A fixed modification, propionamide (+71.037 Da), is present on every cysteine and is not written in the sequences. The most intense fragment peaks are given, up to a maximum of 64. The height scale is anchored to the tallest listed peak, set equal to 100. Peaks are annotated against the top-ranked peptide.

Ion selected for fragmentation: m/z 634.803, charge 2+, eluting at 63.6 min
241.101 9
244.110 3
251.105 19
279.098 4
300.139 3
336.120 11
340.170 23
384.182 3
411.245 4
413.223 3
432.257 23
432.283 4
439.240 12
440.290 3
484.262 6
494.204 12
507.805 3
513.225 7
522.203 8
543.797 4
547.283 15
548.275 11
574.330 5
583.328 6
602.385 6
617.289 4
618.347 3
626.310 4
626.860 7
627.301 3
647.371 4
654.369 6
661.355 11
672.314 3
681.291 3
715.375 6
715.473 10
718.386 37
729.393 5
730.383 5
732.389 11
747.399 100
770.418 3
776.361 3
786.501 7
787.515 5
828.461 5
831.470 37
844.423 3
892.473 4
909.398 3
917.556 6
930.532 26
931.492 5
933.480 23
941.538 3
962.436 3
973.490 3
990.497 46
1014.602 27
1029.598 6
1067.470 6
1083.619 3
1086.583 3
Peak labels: 432.257 [y4] | 547.283 [y5 +D] | 747.399 [y7 +LS] | 933.480 [y8 +W] | 990.497 [y9 +G] | 279.098 [b2 +DY] | 336.120 [b3 +G] | 522.203 [b4 +W] | 617.289 [y6-NH3] | 729.393 [y7-H2O] | 251.105 [a2] | 494.204 [a4] | 244.110 [GW internal]
Call: DYGWLSDASVR, confident, 99%
PTMs: none
Chemical formula: C56H81N15O19
Calculated monoisotopic mass: 1267.5833 Da
Intensity explained: 41%
Backbone bonds with an ion: 5 of 10
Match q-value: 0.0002
Protein match: Versican core protein (VCAN, P13611)
Precursor neutral mass: 1267.591 Da
Specificity: one end was not made by the enzyme
Stretches of unproven order: D1-Y2, L5-S6, A8-R11

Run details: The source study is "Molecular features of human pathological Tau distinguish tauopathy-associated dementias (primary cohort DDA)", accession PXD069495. Source species: Homo sapiens. Experimental condition: material: cerebral cortex; clinical group: Alzheimer disease; extract: sarkosyl-insoluble fraction. The digest was prepared with trypsin. Instrument | timsTOF Pro.